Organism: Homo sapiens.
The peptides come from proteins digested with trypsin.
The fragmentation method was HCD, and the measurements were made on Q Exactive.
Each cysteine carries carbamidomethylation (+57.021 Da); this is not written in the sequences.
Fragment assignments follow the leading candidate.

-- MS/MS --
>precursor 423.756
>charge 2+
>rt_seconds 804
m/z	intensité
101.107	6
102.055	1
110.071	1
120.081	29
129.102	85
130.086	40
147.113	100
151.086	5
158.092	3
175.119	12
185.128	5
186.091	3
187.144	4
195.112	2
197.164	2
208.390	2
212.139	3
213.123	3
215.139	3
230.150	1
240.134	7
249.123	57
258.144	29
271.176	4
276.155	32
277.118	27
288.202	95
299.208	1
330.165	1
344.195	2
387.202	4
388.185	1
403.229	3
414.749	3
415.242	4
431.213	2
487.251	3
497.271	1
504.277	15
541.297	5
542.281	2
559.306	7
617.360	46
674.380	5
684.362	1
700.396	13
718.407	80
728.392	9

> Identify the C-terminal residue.
Arginine (R)

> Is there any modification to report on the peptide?
Nope.

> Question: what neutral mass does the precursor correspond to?
The calculation (m/z − 1.00728) × 2 returns 845.497 Da.

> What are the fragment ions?
175.119: y1 +R; 288.202: y2 +L; 403.229: y3 +D; 504.277: y4 +T; 617.360: y5 +L; 718.407: y6 +T; 230.150: b2 +KT; 559.306: b5 +LTD; 158.092: y1-NH3; 271.176: y2-NH3; 487.251: y4-NH3; 700.396: y6-H2O; 212.139: b2-H2O; 213.123: b2-NH3; 541.297: b5-H2O; 542.281: b5-NH3; 101.107: a1; 414.749: parent-H2O 2+; 415.242: parent-NH3 2+; 187.144: int TL-CO; 215.139: int TL; 330.165: int LTD; 431.213: int TLTD

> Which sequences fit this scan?
#1 KTLTDLR, very high, 98%

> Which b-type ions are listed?
b2 and b5.

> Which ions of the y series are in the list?
y1, y2, y3, y4, y5 and y6.

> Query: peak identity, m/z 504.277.
The peak at m/z 504.277 is assigned to y4, which represents the last 4 residues (TDLR), charge 1+.

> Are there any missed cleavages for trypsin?
Yes: after K1 (1 in all).